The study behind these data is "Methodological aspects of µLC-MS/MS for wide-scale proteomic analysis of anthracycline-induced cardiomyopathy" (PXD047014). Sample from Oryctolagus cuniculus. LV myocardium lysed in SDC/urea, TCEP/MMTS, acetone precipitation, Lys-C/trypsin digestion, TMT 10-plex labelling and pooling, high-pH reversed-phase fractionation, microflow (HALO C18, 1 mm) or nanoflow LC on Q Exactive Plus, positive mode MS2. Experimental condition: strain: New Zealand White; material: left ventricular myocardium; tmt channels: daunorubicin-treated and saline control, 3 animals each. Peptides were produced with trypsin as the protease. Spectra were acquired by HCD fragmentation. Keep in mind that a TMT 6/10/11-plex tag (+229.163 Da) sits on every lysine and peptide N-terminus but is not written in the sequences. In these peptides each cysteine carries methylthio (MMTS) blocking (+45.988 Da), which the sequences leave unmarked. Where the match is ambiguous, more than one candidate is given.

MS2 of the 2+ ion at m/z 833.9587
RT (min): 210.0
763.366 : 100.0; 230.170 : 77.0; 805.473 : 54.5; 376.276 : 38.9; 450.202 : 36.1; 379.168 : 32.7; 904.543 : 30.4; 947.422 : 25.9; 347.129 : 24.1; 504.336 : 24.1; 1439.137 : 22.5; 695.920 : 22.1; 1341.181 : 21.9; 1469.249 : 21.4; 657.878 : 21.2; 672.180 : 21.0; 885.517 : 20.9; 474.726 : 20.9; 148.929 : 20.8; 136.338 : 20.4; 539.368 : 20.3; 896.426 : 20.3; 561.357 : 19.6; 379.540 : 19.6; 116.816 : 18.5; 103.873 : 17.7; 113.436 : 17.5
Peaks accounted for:
mz,ion
376.276,y1
504.336,y3
561.357,y4
805.473,y6
904.543,y7
379.168,b1
450.202,b2
763.366,b5
230.170,cleaved tag
Top hit: CAVVDVPFGGAK - firm, 99%
Modified residues: only the fixed ones
Chemical formula: C69[13C]8H125N15[15N]2O19S2
Monoisotopic mass: 1665.8988 Da
Mass error: +2.4 ppm
From protein: Glutamate dehydrogenase 1, mitochondrial (GLUD1, A0A5F9D173)
Protein positions: 234-245
Observed mass: 1665.903 Da
Order not fixed by the main ion series: V3-D5, P7-F8, G10-A11